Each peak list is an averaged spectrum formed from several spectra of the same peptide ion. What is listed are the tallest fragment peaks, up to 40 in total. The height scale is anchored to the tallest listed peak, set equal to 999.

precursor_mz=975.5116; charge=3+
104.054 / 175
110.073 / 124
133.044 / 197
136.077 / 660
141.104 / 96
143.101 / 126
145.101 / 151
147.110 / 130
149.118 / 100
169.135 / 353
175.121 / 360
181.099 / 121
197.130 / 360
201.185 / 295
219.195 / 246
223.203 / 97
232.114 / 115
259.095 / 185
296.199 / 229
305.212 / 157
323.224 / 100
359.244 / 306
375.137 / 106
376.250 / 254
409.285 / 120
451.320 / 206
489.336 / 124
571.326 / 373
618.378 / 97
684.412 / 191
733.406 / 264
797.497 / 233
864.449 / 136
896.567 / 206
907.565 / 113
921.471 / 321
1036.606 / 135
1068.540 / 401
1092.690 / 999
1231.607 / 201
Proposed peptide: [iTRAQ8plex]-ALEDMGFYC[Carbamidomethyl]VDNLPVVLLPDLAR (0.99)
Mods: an iTRAQ 8-plex tag on the N-terminus and carbamidomethylation on C9; Molecular formula: C125[13C]7H210N31[15N]O38S2; Theoretical neutral mass: 2923.5130 Da; Cleavages seen: 15 of 22; From protein: RNase adapter protein RapZ (rapZ, P0A894); Position in protein: 20-42
Peak identities:
  104.054 imm(M)
  133.044 imm(C(cam))
  136.077 imm(Y)
  169.135 int. PV-CO
  175.121 y1
  197.130 int. PV
  296.199 int. PVV
  305.212 intact tag
  359.244 y3
  375.137 int. C[Carbamidomethyl]VD
  376.250 b1
  409.285 int. LPVV
  489.336 b2
  571.326 y5
  618.378 b3
  684.412 y6
  733.406 b4
  797.497 y7
  864.449 b5
  896.567 y8
  921.471 b6
  1068.540 b7
  1092.690 y10
  1231.607 b8

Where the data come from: Sample organism: Escherichia coli. Fragmentation | HCD.